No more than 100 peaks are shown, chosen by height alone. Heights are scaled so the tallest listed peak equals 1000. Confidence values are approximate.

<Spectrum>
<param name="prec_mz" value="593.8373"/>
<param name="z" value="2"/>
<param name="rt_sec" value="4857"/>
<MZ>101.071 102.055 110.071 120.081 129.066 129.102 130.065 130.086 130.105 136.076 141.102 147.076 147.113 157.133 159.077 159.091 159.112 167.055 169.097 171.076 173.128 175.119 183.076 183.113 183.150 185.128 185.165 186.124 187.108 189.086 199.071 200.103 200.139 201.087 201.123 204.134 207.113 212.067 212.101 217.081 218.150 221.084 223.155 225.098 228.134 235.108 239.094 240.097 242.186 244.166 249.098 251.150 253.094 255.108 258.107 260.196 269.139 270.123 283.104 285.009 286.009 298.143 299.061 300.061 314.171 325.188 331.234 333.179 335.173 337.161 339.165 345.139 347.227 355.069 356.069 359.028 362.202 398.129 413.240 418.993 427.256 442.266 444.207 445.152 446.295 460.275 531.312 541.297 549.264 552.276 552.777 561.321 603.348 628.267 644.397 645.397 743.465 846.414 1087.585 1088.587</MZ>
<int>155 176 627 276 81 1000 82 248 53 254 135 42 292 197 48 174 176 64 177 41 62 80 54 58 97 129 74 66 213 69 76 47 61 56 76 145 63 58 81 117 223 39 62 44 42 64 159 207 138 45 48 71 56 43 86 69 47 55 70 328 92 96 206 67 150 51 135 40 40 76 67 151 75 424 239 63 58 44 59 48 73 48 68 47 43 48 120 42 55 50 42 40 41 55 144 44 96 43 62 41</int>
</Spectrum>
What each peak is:
218.150	y2 +KA
331.234	y3 +L
460.275	y4 +E
531.312	y5 +A
644.397	y6 +L
743.465	y7 +V
187.108	b2 +VS
444.207	b4 +EQ
200.139	y2-H2O
201.123	y2-NH3
442.266	y4-H2O
427.256	y8-H2O 2+
169.097	b2-H2O
298.143	b3-H2O
159.112	a2
101.071	imm. Q
102.055	imm. E
645.397	y6 13C
Peptide call: VSEQVLAELKA [high]
Chemical formula: C52H91N13O18 | Calculated mass: 1185.6605 Da | Precursor mass error: -0.4 ppm | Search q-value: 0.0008

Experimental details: Protease for the digest: trypsin. Fragmentation was carried out by HCD, with Q Exactive as the instrument.